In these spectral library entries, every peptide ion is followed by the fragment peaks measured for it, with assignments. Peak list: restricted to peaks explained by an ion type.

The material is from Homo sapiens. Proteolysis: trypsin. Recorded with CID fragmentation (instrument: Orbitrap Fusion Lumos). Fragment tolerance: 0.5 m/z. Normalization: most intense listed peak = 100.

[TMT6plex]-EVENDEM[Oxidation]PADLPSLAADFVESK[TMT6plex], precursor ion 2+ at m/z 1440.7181
463.21 , 15 y2
592.34 , 8 y3
816.40 , 57 b5
817.32 , 19 b5 13C
838.43 , 46 y5
839.47 , 20 y5 13C
945.53 , 37 b6
946.59 , 13 b6 13C
953.52 , 13 y6
1024.45 , 20 y7
1025.26 , 12 y7 13C
1092.43 , 27 b7
1095.50 , 17 y8
1295.80 , 10 y10
1357.59 , 11 b10-H2O
1375.61 , 63 b10
1376.58 , 57 b10 13C
1392.81 , 96 y11
1393.82 , 100 y11 13C
1505.85 , 91 y12
1620.81 , 19 y13
1621.85 , 12 y13 13C
1788.92 , 33 y15
Posterior probability: 99%

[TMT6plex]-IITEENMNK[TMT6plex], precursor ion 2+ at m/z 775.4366
315.26 , 10 a1
343.25 , 28 b1
359.15 , 7 y1-NH3
376.31 , 24 y1
456.32 , 31 b2
490.18 , 11 y2
557.29 , 11 b3
621.29 , 10 y3
686.38 , 18 b4
735.26 , 24 y4
766.62 , 100 parent-H2O 2+
815.55 , 20 b5
816.55 , 10 b5 13C
864.32 , 21 y5
865.49 , 10 y5 13C
929.52 , 12 b6
993.66 , 23 y6
1060.68 , 8 b7
1094.74 , 46 y7
1174.60 , 8 b8
1207.58 , 43 y8
1208.41 , 9 y8 13C
Posterior probability: 99%

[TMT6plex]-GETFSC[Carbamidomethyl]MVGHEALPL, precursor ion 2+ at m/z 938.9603
668.30 , 5 b10 2+
732.88 , 17 b11 2+
768.40 , 62 b12 2+
815.94 , 3 b13-H2O 2+
825.00 , 100 b13 2+
873.47 , 2 b14 2+
1042.54 , 1 b7
1141.64 , 5 b8
1198.60 , 2 b9
1335.76 , 1 b10
1535.74 , 1 b12
1648.77 , 2 b13
Posterior probability: 99%

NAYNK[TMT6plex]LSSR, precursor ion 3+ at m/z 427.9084
175.05 , 10 y1
262.05 , 8 y2
349.14 , 32 y3 or b3
422.05 , 100 parent-H2O 3+
462.23 , 17 y4
467.35 , 17 b6 2+ or y6 2+
510.89 , 32 b7 2+
554.33 , 36 b8 2+
Posterior probability: 99%

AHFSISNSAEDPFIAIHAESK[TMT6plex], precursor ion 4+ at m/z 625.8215
376.35 , 4 y1
413.93 , 11 b8-H2O 2+
448.11 , 53 y10 3+
463.31 , 3 y2
486.53 , 19 y11 3+
493.02 , 14 y7 2+
514.23 , 12 b10-NH3 2+ or b10-H2O 2+
522.74 , 6 b10 2+
538.33 , 2 b5-H2O
549.56 , 10 y8 2+
556.18 , 3 b5
571.72 , 16 b11-NH3 2+ or b11-H2O 2+
580.21 , 18 b11 2+
592.33 , 3 y3
643.23 , 2 b6
671.69 , 100 y10 2+
729.23 , 53 y11 2+
757.48 , 3 b7
793.89 , 65 y12 2+
826.39 , 3 b8-H2O
829.07 , 8 y13 2+
844.36 , 3 b8
872.63 , 2 y14 2+
915.39 , 5 b9
1044.43 , 3 b10
1159.45 , 3 b11
Posterior probability: 99%